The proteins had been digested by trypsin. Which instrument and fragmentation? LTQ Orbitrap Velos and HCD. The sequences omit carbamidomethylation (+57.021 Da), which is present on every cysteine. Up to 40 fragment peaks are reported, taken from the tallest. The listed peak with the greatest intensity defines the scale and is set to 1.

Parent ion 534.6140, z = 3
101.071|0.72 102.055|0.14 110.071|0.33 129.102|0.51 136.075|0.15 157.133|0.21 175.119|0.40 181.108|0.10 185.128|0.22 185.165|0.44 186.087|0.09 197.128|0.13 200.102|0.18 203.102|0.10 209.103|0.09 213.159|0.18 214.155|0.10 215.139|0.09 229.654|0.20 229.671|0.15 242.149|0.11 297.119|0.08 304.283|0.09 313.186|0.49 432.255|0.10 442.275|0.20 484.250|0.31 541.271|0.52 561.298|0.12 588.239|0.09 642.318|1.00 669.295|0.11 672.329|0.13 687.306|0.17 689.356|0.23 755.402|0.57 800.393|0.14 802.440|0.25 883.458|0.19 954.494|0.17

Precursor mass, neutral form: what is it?
1600.820 Da [(m/z − 1.00728) × 3].

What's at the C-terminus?
R, arginine.

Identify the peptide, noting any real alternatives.
HAEYSVILQEKER (0.99)

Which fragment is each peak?
101.071: immonium Q
102.055: immonium E
110.071: immonium H
136.075: immonium Y
175.119: y(1)+
181.108: a(2)+
209.103: b(2)+
432.255: y(3)+
561.298: y(4)+
588.239: b(5)+
669.295: b(6)-H2O+
672.329: y(5)-NH3+
687.306: b(6)+
689.356: y(5)+
800.393: b(7)+
802.440: y(6)+
Probably co-isolated: IAQITGPPDR (2+, m/z 534.30): b(2)+ 185.128, b(3)+ 313.186, y(4)+ 484.250, y(5)+ 541.271, y(6)+ 642.318, y(7)+ 755.402, y(8)+ 883.458, y(9)+ 954.494